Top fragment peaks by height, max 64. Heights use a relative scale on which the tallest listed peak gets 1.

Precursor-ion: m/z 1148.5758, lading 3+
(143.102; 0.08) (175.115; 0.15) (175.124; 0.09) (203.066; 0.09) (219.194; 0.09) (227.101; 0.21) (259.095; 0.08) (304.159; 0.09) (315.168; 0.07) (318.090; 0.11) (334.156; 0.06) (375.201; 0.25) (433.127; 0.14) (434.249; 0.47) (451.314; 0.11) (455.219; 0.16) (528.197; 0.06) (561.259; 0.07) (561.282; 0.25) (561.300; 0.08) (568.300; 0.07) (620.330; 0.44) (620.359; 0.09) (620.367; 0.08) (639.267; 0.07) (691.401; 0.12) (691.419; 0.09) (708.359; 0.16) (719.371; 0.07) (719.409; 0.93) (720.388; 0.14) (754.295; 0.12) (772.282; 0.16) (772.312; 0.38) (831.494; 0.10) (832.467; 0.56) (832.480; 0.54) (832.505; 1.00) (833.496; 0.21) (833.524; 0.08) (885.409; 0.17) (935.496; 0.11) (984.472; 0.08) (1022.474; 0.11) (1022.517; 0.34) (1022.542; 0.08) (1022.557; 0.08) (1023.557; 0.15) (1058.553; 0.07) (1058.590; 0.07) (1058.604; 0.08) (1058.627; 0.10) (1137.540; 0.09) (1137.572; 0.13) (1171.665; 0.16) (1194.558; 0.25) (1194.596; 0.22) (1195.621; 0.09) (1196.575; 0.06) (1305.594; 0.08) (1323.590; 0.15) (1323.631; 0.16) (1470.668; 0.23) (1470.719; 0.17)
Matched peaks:
* 304.16 = y2 +ER
* 375.20 = y3 +A
* 561.28 = y4 +W
* 708.36 = y5 +F
* 1022.52 = y8 +SNL
* 1137.54 = y9 +N[Deamidated]
* 1194.56 = y10 +G
* 1323.59 = y11 +E
* 1470.67 = y12 +F
* 434.25 = b1 +[iTRAQ8plex]-E
* 620.33 = b2 +W
* 719.41 = b3 +V
* 832.48 = b4 +L
* 1058.59 = b6 +PE
* 1171.67 = b7 +I
* 1305.59 = y11-H2O
* 1470.72 = b10-H2O
* 691.40 = a3
* 203.07 = int. DS
* 315.17 = int. SNL
* 334.16 = int. FW
* 455.22 = int. PEID
Interpretation: [iTRAQ8plex]-EWVLPEIDSDDIVSAFEGN[Deamidated]SNLFWAER
Chance of being right: 95%
Also possible: none found
Mods: an iTRAQ 8-plex tag on the N-terminus and deamidation on N19
Explained intensity: 46%
Cleavages seen: 15 of 26
Protein's organism: Arachis hypogaea

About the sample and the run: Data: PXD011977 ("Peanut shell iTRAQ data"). Sample from Arachis hypogaea. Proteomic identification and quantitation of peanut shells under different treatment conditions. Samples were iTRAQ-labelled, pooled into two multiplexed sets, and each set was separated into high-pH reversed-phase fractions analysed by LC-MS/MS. Recorded for this sample: run type: fraction series; material: shell; extract: high-pH reversed-phase peptide fraction; itraq channels: mixed treatment conditions. Protease used: trypsin. Source instrument: TripleTOF 5600.